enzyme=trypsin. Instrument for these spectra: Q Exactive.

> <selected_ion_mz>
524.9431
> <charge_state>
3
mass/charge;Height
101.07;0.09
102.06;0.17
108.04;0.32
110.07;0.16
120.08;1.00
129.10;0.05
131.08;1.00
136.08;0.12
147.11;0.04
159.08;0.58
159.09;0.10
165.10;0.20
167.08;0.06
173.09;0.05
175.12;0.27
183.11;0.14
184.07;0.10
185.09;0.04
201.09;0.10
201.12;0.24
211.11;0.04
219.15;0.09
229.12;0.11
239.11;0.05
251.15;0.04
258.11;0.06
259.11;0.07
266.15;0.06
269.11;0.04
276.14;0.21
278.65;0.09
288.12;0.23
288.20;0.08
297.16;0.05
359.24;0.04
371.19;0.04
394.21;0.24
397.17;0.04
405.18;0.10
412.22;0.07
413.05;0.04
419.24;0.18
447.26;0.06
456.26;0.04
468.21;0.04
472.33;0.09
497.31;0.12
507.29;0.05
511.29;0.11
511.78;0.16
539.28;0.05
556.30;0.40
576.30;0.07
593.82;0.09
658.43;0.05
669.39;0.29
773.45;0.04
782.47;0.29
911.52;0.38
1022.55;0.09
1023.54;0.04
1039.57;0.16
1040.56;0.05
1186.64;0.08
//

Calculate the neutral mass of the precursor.
1571.807 Da, which is the difference m/z − 1.00728 multiplied by 3.

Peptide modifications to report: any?
No modifications to list.

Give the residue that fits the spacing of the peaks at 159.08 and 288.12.
Here the gap is 129.04, a match for glutamate (E) with its residue mass of 129.04.

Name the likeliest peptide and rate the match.
SAEVFQELLHMLR (99%)

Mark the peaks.
  175.12 y1
  288.20 y2
  419.24 y3
  556.30 y4
  278.65 y4 2+
  669.39 y5
  782.47 y6
  911.52 y7
  456.26 y7 2+
  1039.57 y8
  1186.64 y9
  593.82 y9 2+
  159.08 b2
  288.12 b3
  539.28 y4-NH3
  447.26 y7-H2O 2+
  1022.55 y8-NH3
  511.29 y8-H2O 2+
  511.78 y8-NH3 2+
  131.08 a2
  173.09 int(AE-CO)
  201.09 int(AE)
  201.12 int(EV-CO)
  211.11 int(EV-H2O)
  229.12 int(EV)
  251.15 int(LH)
  258.11 int(QE)
  269.11 int(HM)
  276.14 int(FQ)
  371.19 int(QEL)
  405.18 int(FQE)
  101.07 imm. Q
  102.06 imm. E
  110.07 imm. H
  120.08 imm. F

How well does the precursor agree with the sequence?
With a calculated m/z of 524.9449, the error comes to -3.5 ppm.

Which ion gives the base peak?
m/z 131.08 is assigned as a2, that is, the first 2 residues (SA), charge 1+, minus CO.

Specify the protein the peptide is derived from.
Potassium channel tetramerisation-type BTB domain-containing protein (NCU09466, Q7SC14), residues 209 to 221.